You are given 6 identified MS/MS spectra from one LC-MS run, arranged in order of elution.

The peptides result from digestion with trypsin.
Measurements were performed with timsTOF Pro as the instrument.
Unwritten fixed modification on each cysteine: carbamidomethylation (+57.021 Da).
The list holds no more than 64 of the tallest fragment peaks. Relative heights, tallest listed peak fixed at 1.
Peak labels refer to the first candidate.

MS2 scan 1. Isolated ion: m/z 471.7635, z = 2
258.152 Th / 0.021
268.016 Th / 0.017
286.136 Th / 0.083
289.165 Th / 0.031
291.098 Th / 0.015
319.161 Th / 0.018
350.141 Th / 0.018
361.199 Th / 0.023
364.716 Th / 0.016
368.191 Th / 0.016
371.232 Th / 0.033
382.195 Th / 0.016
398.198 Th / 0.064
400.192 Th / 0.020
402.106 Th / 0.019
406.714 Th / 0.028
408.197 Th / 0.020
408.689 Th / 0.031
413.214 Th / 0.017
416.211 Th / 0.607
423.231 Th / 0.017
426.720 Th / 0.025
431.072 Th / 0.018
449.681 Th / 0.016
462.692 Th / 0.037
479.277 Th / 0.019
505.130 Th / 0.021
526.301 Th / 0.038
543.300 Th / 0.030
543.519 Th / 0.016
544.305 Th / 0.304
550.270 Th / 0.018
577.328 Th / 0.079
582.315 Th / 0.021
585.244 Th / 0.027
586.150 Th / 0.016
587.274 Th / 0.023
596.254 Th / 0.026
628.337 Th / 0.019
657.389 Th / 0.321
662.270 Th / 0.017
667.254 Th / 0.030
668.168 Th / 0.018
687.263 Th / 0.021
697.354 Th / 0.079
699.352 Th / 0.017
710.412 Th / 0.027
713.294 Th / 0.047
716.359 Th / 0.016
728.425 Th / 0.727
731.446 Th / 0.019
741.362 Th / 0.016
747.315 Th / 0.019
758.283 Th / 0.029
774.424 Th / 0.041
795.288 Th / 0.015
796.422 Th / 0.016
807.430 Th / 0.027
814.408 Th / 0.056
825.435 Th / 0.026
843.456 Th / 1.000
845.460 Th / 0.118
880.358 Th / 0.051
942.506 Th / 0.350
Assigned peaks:
286.136 b(3)
319.161 y(3)
364.716 y(7)^2
398.198 y(4)-H2O
416.211 y(4)
544.305 y(5)
657.389 y(6)
710.412 y(7)-H2O
728.425 y(7)
796.422 b(8)
825.435 y(8)-H2O
843.456 y(8)
Assignment: VDAIKPGDK (0.99)

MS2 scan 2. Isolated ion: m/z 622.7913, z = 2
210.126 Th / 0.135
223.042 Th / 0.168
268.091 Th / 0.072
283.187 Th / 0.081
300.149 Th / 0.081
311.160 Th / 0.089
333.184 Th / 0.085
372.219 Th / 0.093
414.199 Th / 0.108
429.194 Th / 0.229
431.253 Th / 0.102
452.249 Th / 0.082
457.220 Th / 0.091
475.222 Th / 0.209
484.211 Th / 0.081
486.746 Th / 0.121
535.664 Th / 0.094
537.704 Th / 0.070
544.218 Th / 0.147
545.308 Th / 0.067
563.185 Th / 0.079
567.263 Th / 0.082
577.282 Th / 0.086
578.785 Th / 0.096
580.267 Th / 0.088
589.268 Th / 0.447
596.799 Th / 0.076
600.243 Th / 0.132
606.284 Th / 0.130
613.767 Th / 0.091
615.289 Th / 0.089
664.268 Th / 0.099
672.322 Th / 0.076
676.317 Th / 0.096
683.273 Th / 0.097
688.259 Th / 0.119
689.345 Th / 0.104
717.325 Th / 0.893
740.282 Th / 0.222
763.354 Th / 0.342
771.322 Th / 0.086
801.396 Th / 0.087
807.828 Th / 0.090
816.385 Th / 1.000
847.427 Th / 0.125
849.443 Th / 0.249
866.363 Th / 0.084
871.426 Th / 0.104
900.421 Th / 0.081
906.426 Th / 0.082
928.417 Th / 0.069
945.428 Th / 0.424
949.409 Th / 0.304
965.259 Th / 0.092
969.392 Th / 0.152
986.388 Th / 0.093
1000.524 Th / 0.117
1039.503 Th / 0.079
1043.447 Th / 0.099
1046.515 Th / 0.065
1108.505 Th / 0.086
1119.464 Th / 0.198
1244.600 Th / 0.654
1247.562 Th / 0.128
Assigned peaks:
300.149 b(3)
429.194 b(4)
457.220 y(4)-H2O
475.222 y(4)
589.268 y(5)
717.325 y(6)
816.385 y(7)
928.417 y(8)-NH3
945.428 y(8)
Assignment: DALEVQNGNER (0.99)

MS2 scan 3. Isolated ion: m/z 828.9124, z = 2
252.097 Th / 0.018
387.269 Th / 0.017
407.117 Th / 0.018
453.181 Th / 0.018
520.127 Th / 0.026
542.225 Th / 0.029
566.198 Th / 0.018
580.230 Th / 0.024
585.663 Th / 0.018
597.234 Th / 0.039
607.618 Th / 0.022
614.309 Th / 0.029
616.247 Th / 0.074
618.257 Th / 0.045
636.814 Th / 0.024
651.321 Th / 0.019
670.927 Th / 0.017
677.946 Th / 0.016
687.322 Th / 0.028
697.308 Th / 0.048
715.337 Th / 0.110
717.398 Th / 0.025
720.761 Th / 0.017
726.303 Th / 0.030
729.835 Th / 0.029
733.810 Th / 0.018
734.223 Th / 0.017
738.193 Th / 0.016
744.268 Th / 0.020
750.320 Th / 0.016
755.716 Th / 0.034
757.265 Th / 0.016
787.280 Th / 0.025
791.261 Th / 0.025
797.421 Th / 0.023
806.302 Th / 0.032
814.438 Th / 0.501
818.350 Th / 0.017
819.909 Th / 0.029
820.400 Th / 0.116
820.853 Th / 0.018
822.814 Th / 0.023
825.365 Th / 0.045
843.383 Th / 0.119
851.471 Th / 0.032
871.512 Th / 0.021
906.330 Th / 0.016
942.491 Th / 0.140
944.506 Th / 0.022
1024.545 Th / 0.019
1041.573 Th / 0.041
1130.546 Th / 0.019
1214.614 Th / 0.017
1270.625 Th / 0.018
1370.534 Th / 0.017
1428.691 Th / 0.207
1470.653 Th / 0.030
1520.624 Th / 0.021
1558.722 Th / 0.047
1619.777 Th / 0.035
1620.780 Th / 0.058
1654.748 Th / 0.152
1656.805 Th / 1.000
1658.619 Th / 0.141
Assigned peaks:
387.269 y(3)
616.247 b(7)
687.322 a(8)
697.308 b(8)-H2O
715.337 b(8)
717.398 y(6)
797.421 y(7)-NH3
814.438 y(7)
819.909 precursor-H2O^2
820.400 precursor-NH3^2
825.365 b(9)-H2O
843.383 b(9)
942.491 y(8)
1024.545 y(9)-NH3
1041.573 y(9)
1270.625 y(12)
1428.691 y(14)
1656.805 precursor
Assignment: VEGTGGDVQPSQDLVR (0.90)

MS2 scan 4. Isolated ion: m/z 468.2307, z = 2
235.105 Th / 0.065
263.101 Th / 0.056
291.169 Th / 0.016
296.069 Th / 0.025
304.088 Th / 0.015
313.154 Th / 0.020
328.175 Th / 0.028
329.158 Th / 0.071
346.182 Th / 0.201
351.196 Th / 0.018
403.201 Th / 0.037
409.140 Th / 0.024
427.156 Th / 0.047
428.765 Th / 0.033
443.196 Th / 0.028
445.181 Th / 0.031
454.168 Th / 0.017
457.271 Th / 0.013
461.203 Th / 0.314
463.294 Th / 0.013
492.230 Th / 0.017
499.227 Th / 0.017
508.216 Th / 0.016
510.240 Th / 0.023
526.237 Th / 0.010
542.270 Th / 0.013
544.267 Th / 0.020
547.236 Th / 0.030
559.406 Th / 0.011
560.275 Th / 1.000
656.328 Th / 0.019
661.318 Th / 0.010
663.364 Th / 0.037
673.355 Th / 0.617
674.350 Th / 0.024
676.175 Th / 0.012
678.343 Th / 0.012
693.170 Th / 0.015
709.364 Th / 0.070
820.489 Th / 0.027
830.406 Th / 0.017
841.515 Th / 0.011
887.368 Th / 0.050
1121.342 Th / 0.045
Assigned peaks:
235.105 a(2)
263.101 b(2)
328.175 y(6)-H2O^2
329.158 y(3)-NH3
346.182 y(3)
443.196 y(4)-H2O
461.203 y(4)
542.270 y(5)-H2O
560.275 y(5)
656.328 y(6)-NH3
673.355 y(6)
Assignment: DFIVDGNR (0.99)

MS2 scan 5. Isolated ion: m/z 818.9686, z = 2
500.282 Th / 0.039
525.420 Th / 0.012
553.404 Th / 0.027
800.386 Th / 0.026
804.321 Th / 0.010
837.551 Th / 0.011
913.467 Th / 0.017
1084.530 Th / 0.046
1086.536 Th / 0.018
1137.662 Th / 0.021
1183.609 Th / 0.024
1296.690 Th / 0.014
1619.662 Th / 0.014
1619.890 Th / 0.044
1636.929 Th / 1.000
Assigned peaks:
500.282 y(4)
553.404 b(5)
800.386 y(7)
837.551 b(8)
913.467 y(8)
1084.530 y(10)
1137.662 b(11)
1183.609 y(11)
1296.690 y(12)
1636.929 precursor
Assignment: KVILVGNLGQDPEVR (0.90)

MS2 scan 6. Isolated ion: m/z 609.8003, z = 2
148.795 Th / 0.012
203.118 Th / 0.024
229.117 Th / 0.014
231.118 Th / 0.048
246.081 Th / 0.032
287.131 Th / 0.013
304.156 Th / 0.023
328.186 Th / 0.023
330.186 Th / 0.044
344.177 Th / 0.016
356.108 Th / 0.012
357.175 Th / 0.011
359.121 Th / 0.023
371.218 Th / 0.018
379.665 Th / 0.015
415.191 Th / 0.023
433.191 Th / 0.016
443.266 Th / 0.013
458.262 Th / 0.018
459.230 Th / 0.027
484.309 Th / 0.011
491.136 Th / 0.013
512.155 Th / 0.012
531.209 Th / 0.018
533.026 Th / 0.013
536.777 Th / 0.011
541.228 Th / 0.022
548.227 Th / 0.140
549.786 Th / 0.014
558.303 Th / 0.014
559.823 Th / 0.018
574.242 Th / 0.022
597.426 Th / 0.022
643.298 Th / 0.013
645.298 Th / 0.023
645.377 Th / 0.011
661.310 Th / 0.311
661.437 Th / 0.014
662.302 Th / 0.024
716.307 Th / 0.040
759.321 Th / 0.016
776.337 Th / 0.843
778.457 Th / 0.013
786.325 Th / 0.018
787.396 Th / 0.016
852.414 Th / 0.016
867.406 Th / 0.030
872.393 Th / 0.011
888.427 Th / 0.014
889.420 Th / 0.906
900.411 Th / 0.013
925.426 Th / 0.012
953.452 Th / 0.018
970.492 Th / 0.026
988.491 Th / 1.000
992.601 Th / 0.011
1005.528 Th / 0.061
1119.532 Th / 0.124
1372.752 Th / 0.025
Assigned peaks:
203.118 a(2)
229.117 int. LD
231.118 b(2)
287.131 y(2)-NH3
304.156 y(2)
328.186 int. VLD
330.186 b(3)
379.665 y(6)-H2O^2
415.191 y(3)-H2O
443.266 b(4)
531.209 y(4)-NH3
548.227 y(4)
643.298 y(5)-H2O
661.310 y(5)
759.321 y(6)-NH3
776.337 y(6)
872.393 y(7)-NH3
889.420 y(7)
970.492 y(8)-H2O
988.491 y(8)
1119.532 y(9)
Assignment: VMVLDIDEER (0.99)